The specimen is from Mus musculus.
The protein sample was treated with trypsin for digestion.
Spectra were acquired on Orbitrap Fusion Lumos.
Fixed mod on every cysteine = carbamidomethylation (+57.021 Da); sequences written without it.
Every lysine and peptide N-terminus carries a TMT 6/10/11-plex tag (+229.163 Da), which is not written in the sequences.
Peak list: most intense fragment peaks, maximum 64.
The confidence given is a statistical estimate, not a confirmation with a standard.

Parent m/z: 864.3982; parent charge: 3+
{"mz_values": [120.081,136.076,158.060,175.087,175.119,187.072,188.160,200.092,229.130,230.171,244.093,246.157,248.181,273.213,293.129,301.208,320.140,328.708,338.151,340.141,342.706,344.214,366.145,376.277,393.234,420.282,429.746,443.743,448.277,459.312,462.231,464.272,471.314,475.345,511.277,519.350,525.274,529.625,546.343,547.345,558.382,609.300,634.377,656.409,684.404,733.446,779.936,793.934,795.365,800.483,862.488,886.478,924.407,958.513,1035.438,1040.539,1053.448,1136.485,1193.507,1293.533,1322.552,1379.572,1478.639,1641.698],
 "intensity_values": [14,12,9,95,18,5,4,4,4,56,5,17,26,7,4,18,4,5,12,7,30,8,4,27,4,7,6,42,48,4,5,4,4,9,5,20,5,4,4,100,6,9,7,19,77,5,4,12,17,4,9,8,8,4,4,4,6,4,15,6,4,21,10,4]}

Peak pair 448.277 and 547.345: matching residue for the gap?
Gap 99.068: valine (V), residue mass 99.068.

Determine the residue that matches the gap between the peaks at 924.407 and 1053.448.
Delta = 129.041; match: glutamate (E) (residue mass 129.043).

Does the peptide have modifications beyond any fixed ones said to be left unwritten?
Yes. The peptide carries the following: oxidation on W5 and oxidation on M11.

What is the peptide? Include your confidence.
AFVHW[Oxidation]YVGEGM[Oxidation]EEGEFSEAR - 90%

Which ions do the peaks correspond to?
immonium F 120.081, immonium Y 136.076, y1+ 175.119, internal GE 187.072, y2-NH3+ 229.130, cleaved tag 230.171, internal GEG 244.093, y2+ 246.157, a1+ 273.213, b1+ 301.208, internal W[Oxidation]Y-CO 338.151, internal HW[Oxidation] 340.141, b4++ 342.706, internal W[Oxidation]Y 366.145, a2+ 420.282, b5++ 443.743, b2+ 448.277, y4+ 462.231, a3+ 519.350, b6++ 525.274, b3+ 547.345, y5+ 609.300, a4+ 656.409, b4+ 684.404, y7+ 795.365, b5+ 886.478, y8+ 924.407, y9-H2O+ 1035.438, y9+ 1053.448, y10-CH4SO+ 1136.485, y11-CH4SO+ 1193.507, y12-CH4SO+ 1322.552, y13-CH4SO+ 1379.572, y14-CH4SO+ 1478.639, y15-CH4SO+ 1641.698

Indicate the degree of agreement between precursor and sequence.
With a calculated m/z of 864.3952, the error comes to +3.5 ppm.

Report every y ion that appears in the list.
y1, y2, y4, y5, y7, y8 and y9.

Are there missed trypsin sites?
Missed sites: 0.

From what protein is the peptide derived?
Tubulin alpha-1A chain (Tuba1a, P68369), residues 403 to 422; number of other genes with the same peptide: 6.